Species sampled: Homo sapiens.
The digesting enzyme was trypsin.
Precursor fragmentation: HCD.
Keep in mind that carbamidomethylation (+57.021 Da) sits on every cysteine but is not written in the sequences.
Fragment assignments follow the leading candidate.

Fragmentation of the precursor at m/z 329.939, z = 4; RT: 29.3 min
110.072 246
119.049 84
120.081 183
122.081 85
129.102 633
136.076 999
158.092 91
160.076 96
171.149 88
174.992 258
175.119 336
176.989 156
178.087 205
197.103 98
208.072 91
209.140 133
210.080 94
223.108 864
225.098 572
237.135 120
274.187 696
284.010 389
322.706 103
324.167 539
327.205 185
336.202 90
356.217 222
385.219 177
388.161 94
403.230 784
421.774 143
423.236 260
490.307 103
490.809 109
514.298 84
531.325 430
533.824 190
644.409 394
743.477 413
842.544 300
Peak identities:
175.12 y1
274.19 y2
403.23 y3
531.33 y4
644.41 y5
322.71 y5^2+
743.48 y6
842.54 y7
421.77 y7^2+
490.31 y8^2+
327.21 y8^3+
533.82 y9^2+
356.22 y9^3+
158.09 y1-NH3
385.22 y3-H2O
514.30 y4-NH3
223.11 a2
197.10 int. SH-CO
209.14 int. HV-CO
225.10 int. SH
237.14 int. HV
324.17 int. SHV
336.20 int. HVV
388.16 int. YSH
423.24 int. SHVV
110.07 imm H
136.08 imm Y
490.81 y8^2+ isotope
ID: SYSHVVLKEVR
Reliability: firm
Could also be: n/a
Modifications: none
Explained intensity: 79%
Measured neutral mass: 1315.727 Da
Order not shown by the fragments: S1-Y2